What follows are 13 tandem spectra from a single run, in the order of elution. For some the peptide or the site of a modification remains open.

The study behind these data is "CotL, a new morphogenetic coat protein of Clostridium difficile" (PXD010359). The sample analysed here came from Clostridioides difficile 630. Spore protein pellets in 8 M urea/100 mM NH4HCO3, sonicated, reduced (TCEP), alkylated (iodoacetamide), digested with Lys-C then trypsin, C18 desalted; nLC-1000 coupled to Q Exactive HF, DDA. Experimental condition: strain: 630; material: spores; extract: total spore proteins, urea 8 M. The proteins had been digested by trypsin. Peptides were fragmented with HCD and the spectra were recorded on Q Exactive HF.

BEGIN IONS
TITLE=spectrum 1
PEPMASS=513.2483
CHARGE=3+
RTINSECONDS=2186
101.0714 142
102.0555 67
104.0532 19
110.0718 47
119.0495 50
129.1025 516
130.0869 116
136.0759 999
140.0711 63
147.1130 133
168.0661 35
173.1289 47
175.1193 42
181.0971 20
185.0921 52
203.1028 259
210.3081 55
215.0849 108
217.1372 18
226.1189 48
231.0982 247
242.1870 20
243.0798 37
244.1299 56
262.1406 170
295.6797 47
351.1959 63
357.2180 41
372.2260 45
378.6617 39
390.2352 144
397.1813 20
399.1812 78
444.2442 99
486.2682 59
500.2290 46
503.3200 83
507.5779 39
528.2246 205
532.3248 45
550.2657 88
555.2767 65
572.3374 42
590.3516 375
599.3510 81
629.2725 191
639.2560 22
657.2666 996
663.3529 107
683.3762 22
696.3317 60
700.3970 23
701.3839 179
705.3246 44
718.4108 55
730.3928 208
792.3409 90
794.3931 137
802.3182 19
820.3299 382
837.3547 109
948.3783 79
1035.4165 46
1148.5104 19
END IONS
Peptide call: C[+39.9949]VREEYQSLKDK
Match probability: 0.75
Next best: -
Interpreted peaks:
m/z 136.0759: Imm-Y
m/z 657.2666: b5
m/z 129.1025: y1-H2O
m/z 820.3299: b6
m/z 590.3516: y5
m/z 528.2246: b4
m/z 629.2725: a5
m/z 701.3839: y6-NH3
m/z 262.1406: y2
m/z 390.2352: y3
m/z 101.0714: Imm-Q
m/z 147.1130: y1
m/z 130.0869: y1-NH3
m/z 215.0849: a2
m/z 444.2442: internal SLKD
m/z 792.3409: a6
m/z 503.3200: y4
m/z 399.1812: b3
m/z 102.0555: Imm-E
m/z 351.1959: y6-NH3++
m/z 244.1299: y2-H2O
m/z 718.4108: y6
m/z 295.6797: y5++
m/z 500.2290: a4
m/z 1035.4165: b8
m/z 372.2260: y3-H2O
m/z 572.3374: y5-H2O
m/z 507.5779: precursor-NH3+++
m/z 243.0798: b2
m/z 700.3970: y6-H2O
m/z 639.2560: b5-H2O
m/z 242.1870: internal LK
m/z 1148.5104: b9
m/z 802.3182: b6-H2O

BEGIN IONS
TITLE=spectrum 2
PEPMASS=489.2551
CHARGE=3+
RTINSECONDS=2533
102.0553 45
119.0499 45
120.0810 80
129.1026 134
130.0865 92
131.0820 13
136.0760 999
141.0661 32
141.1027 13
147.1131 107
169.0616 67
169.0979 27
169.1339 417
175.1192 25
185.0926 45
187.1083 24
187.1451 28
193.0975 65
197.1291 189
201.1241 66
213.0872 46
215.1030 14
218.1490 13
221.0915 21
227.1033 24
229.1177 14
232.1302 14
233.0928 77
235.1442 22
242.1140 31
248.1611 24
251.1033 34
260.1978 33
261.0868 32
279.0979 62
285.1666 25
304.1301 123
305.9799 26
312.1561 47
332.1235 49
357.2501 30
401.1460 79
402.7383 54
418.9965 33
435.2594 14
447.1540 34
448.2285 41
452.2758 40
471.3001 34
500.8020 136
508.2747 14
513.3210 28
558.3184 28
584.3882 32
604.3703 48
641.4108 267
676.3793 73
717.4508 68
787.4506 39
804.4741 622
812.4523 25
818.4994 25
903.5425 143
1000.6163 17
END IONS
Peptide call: EGYDPVYGARPLK at M+1
Match probability: 0.99
Next best: -
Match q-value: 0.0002
Taxon: Clostridioides difficile
Interpreted peaks:
m/z 136.0760: Imm-Y
m/z 804.4741: y7
m/z 169.1339: internal PV-CO
m/z 641.4108: y6
m/z 197.1291: internal PV
m/z 903.5425: y8
m/z 500.8020: y9++
m/z 129.1026: y1-H2O
m/z 147.1131: y1
m/z 130.0865: y1-NH3
m/z 169.0616: b2-H2O
m/z 193.0975: internal GY-CO
m/z 279.0979: internal YD
m/z 402.7383: y7++
m/z 332.1235: b3-H2O
m/z 312.1561: internal DPV
m/z 213.0872: internal DP
m/z 102.0553: a1
m/z 185.0926: internal DP-CO
m/z 448.2285: internal YGAR
m/z 452.2758: y8++
m/z 787.4506: y7-NH3
m/z 251.1033: internal YD-CO
m/z 447.1540: b4-H2O
m/z 260.1978: y2
m/z 584.3882: y5
m/z 357.2501: y3
m/z 558.3184: y10++
m/z 285.1666: internal GAR
m/z 221.0915: internal GY

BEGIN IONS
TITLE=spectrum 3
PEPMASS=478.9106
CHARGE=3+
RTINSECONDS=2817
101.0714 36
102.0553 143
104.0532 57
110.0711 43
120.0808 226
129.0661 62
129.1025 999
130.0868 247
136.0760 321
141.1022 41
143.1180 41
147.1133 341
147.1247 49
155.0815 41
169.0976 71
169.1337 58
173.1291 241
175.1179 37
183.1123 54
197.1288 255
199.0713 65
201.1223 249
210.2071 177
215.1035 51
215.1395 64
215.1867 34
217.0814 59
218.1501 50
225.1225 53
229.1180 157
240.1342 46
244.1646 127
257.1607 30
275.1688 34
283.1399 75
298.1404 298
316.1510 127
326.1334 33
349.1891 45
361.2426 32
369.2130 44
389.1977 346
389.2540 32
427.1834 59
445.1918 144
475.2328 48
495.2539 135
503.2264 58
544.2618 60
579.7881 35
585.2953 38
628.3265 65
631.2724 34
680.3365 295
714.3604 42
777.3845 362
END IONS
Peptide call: VDTVEIPGQGYQK at M+1
Match probability: 0.90
Next best: -
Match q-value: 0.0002
Taxon: Clostridioides difficile
Interpreted peaks:
m/z 129.1025: y1-H2O
m/z 777.3845: y7
m/z 389.1977: y7++
m/z 147.1133: y1
m/z 136.0760: Imm-Y
m/z 298.1404: b3-H2O
m/z 680.3365: y6
m/z 130.0868: y1-NH3
m/z 445.1918: internal DTVE
m/z 102.0553: Imm-E
m/z 495.2539: y4
m/z 316.1510: b3
m/z 283.1399: internal PGQ
m/z 544.2618: b5
m/z 503.2264: internal PGQGY
m/z 215.1035: b2
m/z 101.0714: Imm-Q
m/z 275.1688: y2
m/z 257.1607: y2-H2O

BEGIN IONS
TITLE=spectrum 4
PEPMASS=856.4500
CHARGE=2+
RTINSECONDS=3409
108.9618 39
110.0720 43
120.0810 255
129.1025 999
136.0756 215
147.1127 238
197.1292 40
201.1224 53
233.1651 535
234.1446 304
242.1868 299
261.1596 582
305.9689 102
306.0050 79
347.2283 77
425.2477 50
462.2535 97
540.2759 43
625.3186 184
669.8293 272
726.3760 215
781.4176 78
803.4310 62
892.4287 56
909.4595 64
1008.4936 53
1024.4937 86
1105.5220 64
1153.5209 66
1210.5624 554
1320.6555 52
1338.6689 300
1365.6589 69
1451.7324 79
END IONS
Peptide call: FIIKGEDQGVYDLSK
Match probability: 0.99
Next best: -
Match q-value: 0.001
Taxon: Clostridioides difficile
Interpreted peaks:
m/z 129.1025: y1-H2O
m/z 261.1596: b2
m/z 1210.5624: y11
m/z 233.1651: a2
m/z 234.1446: y2
m/z 1338.6689: y12
m/z 242.1868: internal IK
m/z 669.8293: y12++
m/z 120.0810: Imm-F
m/z 147.1127: y1
m/z 136.0756: Imm-Y
m/z 726.3760: y13++
m/z 625.3186: y5
m/z 462.2535: y4
m/z 1024.4937: y9
m/z 1451.7324: y13
m/z 781.4176: y7
m/z 347.2283: y3
m/z 1365.6589: b12
m/z 1153.5209: y10
m/z 909.4595: y8
m/z 803.4310: b7
m/z 892.4287: y8-NH3
m/z 201.1224: internal LS
m/z 1320.6555: y12-H2O

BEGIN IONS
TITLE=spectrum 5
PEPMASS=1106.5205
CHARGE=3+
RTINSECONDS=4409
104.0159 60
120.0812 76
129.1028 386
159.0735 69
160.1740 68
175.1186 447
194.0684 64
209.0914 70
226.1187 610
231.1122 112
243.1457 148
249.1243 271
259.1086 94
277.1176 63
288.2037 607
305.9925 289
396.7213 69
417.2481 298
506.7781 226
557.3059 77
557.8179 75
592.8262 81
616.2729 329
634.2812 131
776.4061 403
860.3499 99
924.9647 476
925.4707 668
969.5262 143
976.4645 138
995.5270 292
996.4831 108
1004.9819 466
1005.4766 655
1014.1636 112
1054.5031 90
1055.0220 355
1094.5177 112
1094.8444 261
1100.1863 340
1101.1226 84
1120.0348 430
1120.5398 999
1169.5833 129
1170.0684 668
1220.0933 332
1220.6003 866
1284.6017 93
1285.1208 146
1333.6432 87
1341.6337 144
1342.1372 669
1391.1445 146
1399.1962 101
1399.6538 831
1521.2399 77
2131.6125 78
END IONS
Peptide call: EFNKDNETVMVC[+57.0215]PAEGFYATPGLGRDEIR at M+2
Match probability: 0.85
Next best: EFNKDN[+0.9840]ETVMVC[+57.0215]PAEGFYATPGLGRDEIR at M+1 0.15
Deamidation and a 13C precursor both add about 1 Da.
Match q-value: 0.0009
Taxon: Clostridioides difficile
Interpreted peaks for the leading candidate:
m/z 1120.5398: y20++ M+1
m/z 1220.6003: y22++ M+1
m/z 1342.1372: y24++ M+1
m/z 925.4707: y17++ M+1
m/z 1005.4766: y18++ M+1
m/z 288.2037: y2
m/z 924.9647: y17++
m/z 1004.9819: y18++
m/z 175.1186: y1
m/z 1120.0348: y20++
m/z 776.4061: y14++
m/z 1100.1863: precursor-NH3+++
m/z 1220.0933: y22++
m/z 616.2729: b5-H2O
m/z 417.2481: y3
m/z 995.5270: y9-NH3
m/z 249.1243: a2
m/z 506.7781: y9++
m/z 1341.6337: y24++
m/z 634.2812: b5
m/z 1169.5833: y21++
m/z 996.4831: y18-NH3++
m/z 860.3499: b7-NH3
m/z 259.1086: b2-H2O
m/z 1284.6017: y23++
m/z 1054.5031: y19++
m/z 592.8262: y11++
m/z 557.3059: y10++
m/z 120.0812: Imm-F
m/z 277.1176: b2

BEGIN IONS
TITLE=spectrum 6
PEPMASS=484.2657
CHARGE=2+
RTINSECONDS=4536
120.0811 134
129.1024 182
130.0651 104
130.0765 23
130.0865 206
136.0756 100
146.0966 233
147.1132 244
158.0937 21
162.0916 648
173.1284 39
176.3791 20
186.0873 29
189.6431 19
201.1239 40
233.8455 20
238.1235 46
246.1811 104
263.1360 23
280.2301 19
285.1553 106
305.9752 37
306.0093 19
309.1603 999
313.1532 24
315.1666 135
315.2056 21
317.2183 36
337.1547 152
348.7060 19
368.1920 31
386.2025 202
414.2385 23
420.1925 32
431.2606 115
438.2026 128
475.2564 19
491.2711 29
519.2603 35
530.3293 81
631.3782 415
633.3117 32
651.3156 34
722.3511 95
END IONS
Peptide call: [+26.0157]-FYTVNAVK
Match probability: 0.80
Next best: -
Interpreted peaks:
m/z 309.1603: a2
m/z 631.3782: y6
m/z 147.1132: y1
m/z 146.0966: a1
m/z 130.0865: y1-NH3
m/z 386.2025: internal TVNA
m/z 129.1024: y1-H2O
m/z 337.1547: b2
m/z 315.1666: internal TVN
m/z 120.0811: Imm-F
m/z 438.2026: b3
m/z 431.2606: y4
m/z 285.1553: internal VNA
m/z 246.1811: y2
m/z 136.0756: Imm-Y
m/z 722.3511: b6
m/z 530.3293: y5
m/z 201.1239: internal TV
m/z 173.1284: internal TV-CO
m/z 317.2183: y3
m/z 519.2603: b4-H2O
m/z 651.3156: b5
m/z 420.1925: b3-H2O
m/z 186.0873: internal NA
m/z 414.2385: y4-NH3
m/z 158.0937: internal NA-CO
m/z 475.2564: precursor-H2O++

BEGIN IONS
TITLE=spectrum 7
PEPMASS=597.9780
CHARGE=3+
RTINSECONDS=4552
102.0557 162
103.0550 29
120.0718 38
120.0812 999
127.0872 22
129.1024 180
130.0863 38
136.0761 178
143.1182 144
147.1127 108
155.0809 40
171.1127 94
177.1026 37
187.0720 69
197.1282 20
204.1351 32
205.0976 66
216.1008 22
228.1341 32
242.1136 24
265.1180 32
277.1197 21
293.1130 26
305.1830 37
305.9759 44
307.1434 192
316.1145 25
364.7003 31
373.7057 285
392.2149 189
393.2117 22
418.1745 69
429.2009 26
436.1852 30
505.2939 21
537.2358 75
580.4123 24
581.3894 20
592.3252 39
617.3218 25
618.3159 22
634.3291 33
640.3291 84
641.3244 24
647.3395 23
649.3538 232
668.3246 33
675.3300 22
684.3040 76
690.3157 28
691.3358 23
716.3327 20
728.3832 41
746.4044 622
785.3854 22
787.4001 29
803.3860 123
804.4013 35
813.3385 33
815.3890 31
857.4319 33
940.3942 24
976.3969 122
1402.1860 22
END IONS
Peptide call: VAIGEEFGLEPGSISTGK at M+1
Match probability: 0.99
Next best: -
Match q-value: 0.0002
Taxon: Clostridioides difficile
Interpreted peaks:
m/z 120.0812: Imm-F
m/z 746.4044: y8
m/z 373.7057: y8++
m/z 649.3538: y7
m/z 392.2149: y4
m/z 129.1024: y1-H2O
m/z 102.0557: Imm-E
m/z 143.1182: a2
m/z 803.3860: b8
m/z 147.1127: y1
m/z 171.1127: b2
m/z 187.0720: internal GE
m/z 205.0976: internal FG
m/z 728.3832: y8-H2O
m/z 155.0809: internal PG
m/z 592.3252: y6
m/z 130.0863: y1-NH3
m/z 305.1830: y3
m/z 177.1026: internal FG-CO
m/z 857.4319: y9-H2O
m/z 204.1351: y2
m/z 364.7003: y8-H2O++
m/z 429.2009: internal IGEE
m/z 316.1145: internal GEE
m/z 242.1136: internal PGS
m/z 785.3854: b8-H2O
m/z 127.0872: internal PG-CO
m/z 277.1197: internal EF
m/z 505.2939: y5

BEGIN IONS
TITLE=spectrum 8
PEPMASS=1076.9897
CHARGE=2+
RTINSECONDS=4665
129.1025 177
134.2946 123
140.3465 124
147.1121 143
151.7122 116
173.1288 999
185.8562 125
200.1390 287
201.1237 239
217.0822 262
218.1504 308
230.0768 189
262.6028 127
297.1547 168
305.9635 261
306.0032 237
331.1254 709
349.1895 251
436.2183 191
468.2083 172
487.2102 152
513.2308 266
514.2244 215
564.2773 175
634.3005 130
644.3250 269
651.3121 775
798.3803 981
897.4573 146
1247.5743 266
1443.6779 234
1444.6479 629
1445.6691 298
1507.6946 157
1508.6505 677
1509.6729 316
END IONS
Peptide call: SITDNIGGM[+15.9949]SDFVFSQSMAK at M+2
Match probability: 0.99
Next best: -
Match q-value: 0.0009
Taxon: Clostridioides difficile
Interpreted peaks:
m/z 173.1288: a2
m/z 798.3803: y7
m/z 651.3121: y6
m/z 331.1254: internal TDN
m/z 218.1504: y2
m/z 200.1390: y2-H2O
m/z 644.3250: b6
m/z 513.2308: b5-H2O
m/z 217.0822: internal TD
m/z 349.1895: y3
m/z 201.1237: b2
m/z 514.2244: b5-NH3
m/z 436.2183: y4
m/z 230.0768: internal DN
m/z 129.1025: y1-H2O
m/z 564.2773: y5
m/z 897.4573: y8
m/z 147.1121: y1

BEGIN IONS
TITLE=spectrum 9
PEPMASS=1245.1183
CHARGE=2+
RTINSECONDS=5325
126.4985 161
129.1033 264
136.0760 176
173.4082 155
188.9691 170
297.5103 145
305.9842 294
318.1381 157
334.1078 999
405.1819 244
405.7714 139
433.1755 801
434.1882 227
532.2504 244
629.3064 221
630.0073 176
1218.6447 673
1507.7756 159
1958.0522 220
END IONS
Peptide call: ADM[+15.9949]VVPVPDSGWPGAIGYANASGLK at M+1
Match probability: 0.60
Next best: -
Interpreted peaks:
m/z 334.1078: b3
m/z 433.1755: b4
m/z 1218.6447: y13
m/z 129.1033: y1-H2O
m/z 405.1819: a4
m/z 532.2504: b5
m/z 629.3064: b6
m/z 136.0760: Imm-Y

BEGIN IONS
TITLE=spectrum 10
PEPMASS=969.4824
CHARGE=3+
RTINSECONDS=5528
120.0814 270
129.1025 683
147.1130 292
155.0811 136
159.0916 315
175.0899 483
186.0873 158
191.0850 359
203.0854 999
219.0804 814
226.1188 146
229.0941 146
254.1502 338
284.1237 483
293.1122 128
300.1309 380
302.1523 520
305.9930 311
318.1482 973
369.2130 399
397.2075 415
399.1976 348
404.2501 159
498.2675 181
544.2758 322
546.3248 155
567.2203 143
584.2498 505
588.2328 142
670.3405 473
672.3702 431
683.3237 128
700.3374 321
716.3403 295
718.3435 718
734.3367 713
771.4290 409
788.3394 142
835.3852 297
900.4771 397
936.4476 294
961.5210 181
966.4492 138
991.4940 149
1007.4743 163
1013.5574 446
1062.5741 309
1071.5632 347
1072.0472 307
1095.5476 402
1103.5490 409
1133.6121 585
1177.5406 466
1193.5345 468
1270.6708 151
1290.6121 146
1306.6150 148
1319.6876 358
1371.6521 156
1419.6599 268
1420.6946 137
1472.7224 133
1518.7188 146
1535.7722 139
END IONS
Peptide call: MAVANNVPADIFKVELGEATTPEM[+15.9949]VDK at M+1
Match probability: 0.90
Next best: -
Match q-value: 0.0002
Taxon: Clostridioides difficile
Interpreted peaks:
m/z 203.0854: b2
m/z 718.3435: y13++
m/z 734.3367: y6
m/z 129.1025: y1-H2O
m/z 302.1523: b3
m/z 584.2498: b6-NH3
m/z 175.0899: a2
m/z 284.1237: internal PAD
m/z 670.3405: y6-CH4SO
m/z 1193.5345: y11
m/z 672.3702: internal PADIFK
m/z 397.2075: internal PADI
m/z 1103.5490: y20++
m/z 300.1309: internal ANN
m/z 399.1976: internal VANN
m/z 544.2758: internal PADIF
m/z 700.3374: b7
m/z 835.3852: y7
m/z 936.4476: y8
m/z 147.1130: y1
m/z 120.0814: Imm-F
m/z 1007.4743: y9
m/z 1371.6521: b26-NH3++
m/z 1306.6150: y12
m/z 588.2328: internal PEM[+15.9949]VD
m/z 966.4492: b10-NH3
m/z 683.3237: b7-NH3

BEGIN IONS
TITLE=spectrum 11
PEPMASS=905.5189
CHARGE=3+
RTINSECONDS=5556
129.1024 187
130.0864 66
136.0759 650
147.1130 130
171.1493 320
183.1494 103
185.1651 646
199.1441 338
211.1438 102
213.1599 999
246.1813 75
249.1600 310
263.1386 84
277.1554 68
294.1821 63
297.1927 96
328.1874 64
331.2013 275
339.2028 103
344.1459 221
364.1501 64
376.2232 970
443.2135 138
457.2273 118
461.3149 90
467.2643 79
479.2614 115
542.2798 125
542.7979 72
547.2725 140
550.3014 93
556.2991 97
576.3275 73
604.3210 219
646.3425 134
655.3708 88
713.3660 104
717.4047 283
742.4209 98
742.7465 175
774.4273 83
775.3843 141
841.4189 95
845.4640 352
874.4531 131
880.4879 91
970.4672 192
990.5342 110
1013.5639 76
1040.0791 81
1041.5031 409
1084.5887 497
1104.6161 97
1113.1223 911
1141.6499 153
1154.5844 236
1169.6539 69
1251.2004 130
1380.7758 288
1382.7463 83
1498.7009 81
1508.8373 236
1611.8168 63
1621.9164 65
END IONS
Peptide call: IVYIPLQQHIGAPAKPIVEVGDEVK at M+1
Match probability: 0.99
Next best: -
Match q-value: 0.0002
Taxon: Clostridioides difficile
Interpreted peaks:
m/z 213.1599: b2
m/z 376.2232: b3
m/z 1113.1223: y21++
m/z 136.0759: Imm-Y
m/z 185.1651: a2
m/z 1084.5887: y10
m/z 249.1600: internal YI-CO
m/z 1380.7758: y13
m/z 717.4047: y14-H2O++
m/z 1508.8373: y15
m/z 344.1459: internal DEV
m/z 604.3210: internal PLQQH
m/z 129.1024: y1-H2O
m/z 775.3843: y7
m/z 547.2725: y5
m/z 646.3425: y6
m/z 874.4531: y8
m/z 1251.2004: y23++
m/z 147.1130: y1
m/z 183.1494: internal IP-CO
m/z 339.2028: internal PLQ
m/z 211.1438: internal IP
m/z 742.4209: b14-H2O++
m/z 1104.6161: y21-NH3++
m/z 297.1927: internal PAK
m/z 263.1386: internal VY
m/z 467.2643: internal PLQQ
m/z 246.1813: y2
m/z 542.7979: y10++
m/z 1169.6539: y22++
m/z 277.1554: internal YI
m/z 130.0864: y1-NH3
m/z 1621.9164: y16
m/z 328.1874: internal VEV

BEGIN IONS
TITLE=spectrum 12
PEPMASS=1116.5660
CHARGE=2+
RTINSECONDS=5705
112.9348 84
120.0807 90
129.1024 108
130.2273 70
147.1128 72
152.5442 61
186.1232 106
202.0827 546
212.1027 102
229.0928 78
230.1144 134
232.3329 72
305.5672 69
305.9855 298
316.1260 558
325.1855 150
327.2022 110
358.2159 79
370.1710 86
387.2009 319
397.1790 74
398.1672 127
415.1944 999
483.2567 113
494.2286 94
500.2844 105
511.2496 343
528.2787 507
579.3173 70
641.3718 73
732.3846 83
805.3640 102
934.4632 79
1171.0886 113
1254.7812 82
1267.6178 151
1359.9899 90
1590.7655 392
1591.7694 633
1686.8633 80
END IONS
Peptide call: SNNVIIPNISFNISNMYYK at M+1
Match probability: 0.90
Next best: -
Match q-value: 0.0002
Taxon: Clostridioides difficile
Interpreted peaks:
m/z 415.1944: b4
m/z 1591.7694: y13 M+1
m/z 316.1260: b3
m/z 202.0827: b2
m/z 528.2787: b5
m/z 1590.7655: y13
m/z 511.2496: b5-NH3
m/z 387.2009: a4
m/z 325.1855: internal IPN
m/z 398.1672: b4-NH3
m/z 327.2022: internal NVI
m/z 129.1024: y1-H2O
m/z 500.2844: a5
m/z 212.1027: internal PN
m/z 805.3640: y6
m/z 120.0807: Imm-F
m/z 229.0928: internal NN
m/z 147.1128: y1

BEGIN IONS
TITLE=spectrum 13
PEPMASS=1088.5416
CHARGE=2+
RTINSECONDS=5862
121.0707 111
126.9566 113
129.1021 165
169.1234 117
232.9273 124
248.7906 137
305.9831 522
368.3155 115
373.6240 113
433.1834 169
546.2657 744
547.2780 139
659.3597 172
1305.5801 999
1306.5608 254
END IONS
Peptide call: [+43.0058]-QFNLLLVPGSSFGC[+57.0215]PGHFR
Match probability: 0.40
Next best: -
Interpreted peaks:
m/z 1305.5801: y12
m/z 546.2657: b4
m/z 659.3597: b5
m/z 433.1834: b3